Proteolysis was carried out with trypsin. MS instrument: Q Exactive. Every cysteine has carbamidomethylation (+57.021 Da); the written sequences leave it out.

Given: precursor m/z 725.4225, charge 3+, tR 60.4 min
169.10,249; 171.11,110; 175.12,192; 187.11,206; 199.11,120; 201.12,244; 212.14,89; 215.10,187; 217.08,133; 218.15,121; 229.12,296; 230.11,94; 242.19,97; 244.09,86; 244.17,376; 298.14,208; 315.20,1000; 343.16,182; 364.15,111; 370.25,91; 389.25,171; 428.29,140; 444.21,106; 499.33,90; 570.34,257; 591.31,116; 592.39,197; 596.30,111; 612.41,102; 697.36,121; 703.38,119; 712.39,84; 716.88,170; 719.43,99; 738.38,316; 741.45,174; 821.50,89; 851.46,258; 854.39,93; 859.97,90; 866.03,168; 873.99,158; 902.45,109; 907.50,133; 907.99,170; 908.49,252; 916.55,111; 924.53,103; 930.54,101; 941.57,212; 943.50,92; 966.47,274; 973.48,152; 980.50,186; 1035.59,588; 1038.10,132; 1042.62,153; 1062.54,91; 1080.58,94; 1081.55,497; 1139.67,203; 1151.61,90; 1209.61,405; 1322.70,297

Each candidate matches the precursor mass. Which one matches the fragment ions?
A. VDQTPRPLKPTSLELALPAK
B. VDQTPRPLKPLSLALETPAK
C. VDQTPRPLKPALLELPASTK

Candidate A.

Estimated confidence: 0.99
Annotation:
  218.15 y2
  315.20 y3
  428.29 y4
  499.33 y5
  612.41 y6
  741.45 y7
  941.57 y9
  1042.62 y10
  1139.67 y11
  570.34 y11^2
  866.03 y16^2
  916.55 y17^2
  1038.10 y19^2
  215.10 b2
  343.16 b3
  444.21 b4
  697.36 b6
  907.50 b8
  1035.59 b9
  873.99 b16^2
  930.54 b17^2
  201.12 y2-NH3
  187.11 a2
  719.43 prec-H2O^3
  169.10 internal-PA
  171.11 internal-TP-CO
  199.11 internal-TP
  230.11 internal-QT
  244.09 internal-DQ
  592.39 internal-PRPLK
Likely interfering peptide: KLQTEIFSDLTR, 2+, precursor 725.90. Ions: y1 175.12, b2 242.19, b3 370.25, y3 389.25, y5 591.31, y6 738.38, y7 851.46, b9 1062.54, y9 1081.55, y10 1209.61, y11 1322.70